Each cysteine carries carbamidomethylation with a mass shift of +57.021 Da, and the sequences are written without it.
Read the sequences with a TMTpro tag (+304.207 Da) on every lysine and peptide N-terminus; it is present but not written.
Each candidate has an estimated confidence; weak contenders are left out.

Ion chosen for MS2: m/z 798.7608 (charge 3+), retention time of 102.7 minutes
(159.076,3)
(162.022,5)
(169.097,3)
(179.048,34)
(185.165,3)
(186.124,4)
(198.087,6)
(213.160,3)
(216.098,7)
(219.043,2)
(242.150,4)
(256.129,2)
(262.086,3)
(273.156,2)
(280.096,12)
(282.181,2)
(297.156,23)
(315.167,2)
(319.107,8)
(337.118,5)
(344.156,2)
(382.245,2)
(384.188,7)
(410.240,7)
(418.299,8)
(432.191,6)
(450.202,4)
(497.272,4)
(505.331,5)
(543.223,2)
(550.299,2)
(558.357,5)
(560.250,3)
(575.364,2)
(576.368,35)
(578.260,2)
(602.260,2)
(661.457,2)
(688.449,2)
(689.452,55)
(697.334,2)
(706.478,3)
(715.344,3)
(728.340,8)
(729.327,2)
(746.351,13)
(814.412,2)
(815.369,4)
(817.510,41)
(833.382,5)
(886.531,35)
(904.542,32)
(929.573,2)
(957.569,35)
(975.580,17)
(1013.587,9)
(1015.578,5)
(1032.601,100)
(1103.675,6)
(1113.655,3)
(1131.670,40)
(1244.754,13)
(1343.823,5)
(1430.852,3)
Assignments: 159.076: int SA, 169.097: int PA, 179.048: y1, 185.165: int VI-28, 198.087: int QS-18, 213.160: int VI, 216.098: int QS, 242.150: int LQ, 256.129: int SPA, 262.086: y2-18, 280.096: y2, 297.156: int PAQ, 315.167: int SAGV, 319.107: y3-18, 337.118: y3, 344.156: int QSAG, 384.188: int SPAQ, 410.240: int PAQL, 418.299: b1, 432.191: y4-18, 450.202: y4, 505.331: b2, 558.357: b3-18, 560.250: y5-18, 576.368: b3, 578.260: y5, 661.457: a4, 689.452: b4, 728.340: y7-18, 729.327: y7-17, 746.351: y7, 815.369: y8-18, 817.510: b5, 833.382: y8, 886.531: b6-18, 904.542: b6, 957.569: b7-18, 975.580: b7, 1015.578: b8-17, 1032.601: b8, 1103.675: a9, 1113.655: b9-18, 1131.670: b9, 1244.754: b10, 1343.823: b11, 1430.852: b12
Sequence: ISALQSAGVIVSMSPAQLGTC
How sure: very strong
Competing matches: n/a
Mods: only the fixed ones; Matched intensity: 92%; Bonds covered: 19 of 20; Protein: Succinate--CoA ligase [ADP/GDP-forming] subunit alpha, mitochondrial (Suclg1, P13086); Precursor neutral mass: 2393.261 Da; Residues the ladder does not order: P15-A16

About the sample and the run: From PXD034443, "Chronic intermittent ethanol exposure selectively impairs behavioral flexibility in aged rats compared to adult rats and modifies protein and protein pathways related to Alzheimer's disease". The sample comes from Rattus norvegicus. Experimental condition: material: hippocampus; time: aged (70 weeks old at start); tmt mix: ethanol gavage and water gavage rats; fraction: 5. Peptides were produced with trypsin as the protease. Source instrument: Q Exactive HF.